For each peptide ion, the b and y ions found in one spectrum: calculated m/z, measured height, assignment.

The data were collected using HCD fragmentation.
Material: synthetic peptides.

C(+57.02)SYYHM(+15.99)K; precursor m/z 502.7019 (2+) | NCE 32
147.113	46 (y1)
248.070	84 (b2)
294.148	100 (y2)
297.639	5 (y4 2+)
356.131	14 (b5 2+)
379.171	9 (y5 2+)
411.133	43 (b3)
422.687	18 (y6 2+)
431.207	86 (y3)
594.270	68 (y4)
711.255	23 (b5)
757.334	75 (y5)
844.366	54 (y6)

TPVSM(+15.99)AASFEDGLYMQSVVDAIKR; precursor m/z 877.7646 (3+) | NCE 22
175.119	25 (y1)
199.108	14 (b2)
298.176	54 (b3)
385.208	15 (b4)
487.335	12 (y4)
508.298	11 (y9 2+)
532.244	17 (b5)
573.819	28 (y10 2+)
603.281	19 (b6)
655.350	21 (y11 2+)
674.318	22 (b7)
701.430	25 (y6)
740.403	27 (y13 2+)
797.917	15 (y14 2+)
862.438	31 (y15 2+)
887.531	31 (y8)
935.972	24 (y16 2+)
979.488	58 (y17 2+)
1015.007	40 (y18 2+)
1050.525	59 (y19 2+)
1124.043	22 (y20 2+)
1167.559	100 (y21 2+)
1217.093	22 (y22 2+)
1309.693	16 (y11)
1322.593	17 (b13)

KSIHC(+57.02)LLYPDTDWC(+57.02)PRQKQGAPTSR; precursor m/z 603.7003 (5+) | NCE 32
175.119	22 (y1)
230.629	14 (y4 2+)
233.642	1 (b4 2+)
262.151	2 (y2)
313.658	15 (b5 2+)
358.688	2 (y7 2+)
363.199	6 (y3)
370.200	33 (b6 2+)
426.742	34 (b7 2+)
460.251	43 (y4)
466.277	10 (b4)
486.765	1 (y9 2+)
508.273	18 (b8 2+)
524.600	9 (y13 3+)
531.289	8 (y5)
562.943	3 (y14 3+)
564.815	2 (y10 2+)
588.310	25 (y6)
596.625	17 (y15 3+)
613.342	65 (y11 2+)
626.308	11 (b5)
629.624	3 (b15 3+)
634.967	12 (y16 3+)
664.837	2 (b11 2+)
667.318	100 (y17 3+)
693.357	40 (y12 2+)
716.369	10 (y7)
721.673	17 (y18 3+)
722.350	21 (b12 2+)
739.392	19 (b6)
786.397	48 (y13 2+)
843.910	22 (y14 2+)
852.476	23 (b7)
894.434	33 (y15 2+)
943.932	4 (b15 2+)
951.947	33 (y16 2+)
1000.474	13 (y17 2+)
1015.539	9 (b8)

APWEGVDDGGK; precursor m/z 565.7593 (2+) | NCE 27
147.113	2 (y1)
169.097	18 (b2)
204.134	1 (y2)
261.156	14 (y3)
355.176	9 (b3)
376.183	9 (y4)
481.714	11 (y9 2+)
484.219	10 (b4)
491.210	6 (y5)
530.241	100 (y10 2+)
541.241	1 (b5)
590.278	4 (y6)
640.309	1 (b6)
647.299	41 (y7)
755.336	3 (b7)
776.342	35 (y8)
870.363	3 (b8)
927.384	1 (b9)
962.421	44 (y9)
984.406	1 (b10)
1059.474	2 (y10)